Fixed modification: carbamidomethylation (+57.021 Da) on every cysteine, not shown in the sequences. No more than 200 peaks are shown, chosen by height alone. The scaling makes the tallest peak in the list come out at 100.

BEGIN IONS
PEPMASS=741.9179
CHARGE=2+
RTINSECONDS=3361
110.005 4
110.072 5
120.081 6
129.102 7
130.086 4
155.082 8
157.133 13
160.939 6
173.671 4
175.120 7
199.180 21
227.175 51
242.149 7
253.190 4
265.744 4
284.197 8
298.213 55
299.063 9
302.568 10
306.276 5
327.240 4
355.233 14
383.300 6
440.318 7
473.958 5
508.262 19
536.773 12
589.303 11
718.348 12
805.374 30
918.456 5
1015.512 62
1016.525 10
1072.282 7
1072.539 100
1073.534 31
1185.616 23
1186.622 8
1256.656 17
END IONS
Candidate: LLAIGPLSEQTGQR [very high]
Calculated mass: 1481.8202 Da
Explained intensity: 79%
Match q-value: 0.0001
Organism: Aspergillus brasiliensis
Order not shown by the fragments: Q10-Q13
Interpreted peaks:
1072.539: y10
1015.512: y9
298.213: b3
227.175: b2
1073.534: y10 isotope
805.374: y7
1185.616: y11
199.180: a2
508.262: y9++
1256.656: y12
355.233: int. LAIG
718.348: y6
536.773: y10++
589.303: y5
1186.622: y11 isotope
155.082: int. GP
175.120: y1
242.149: int. AIG
918.456: y8

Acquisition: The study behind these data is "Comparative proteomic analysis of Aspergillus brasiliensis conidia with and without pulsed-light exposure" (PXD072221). The sample was taken from Aspergillus brasiliensis CBS 101740. Sample details: strain: CBS 101740; material: conidia; treatment: pulsed light; dose: 1.24 J/cm2. The sample was digested using trypsin. Spectrometer: Q Exactive HF.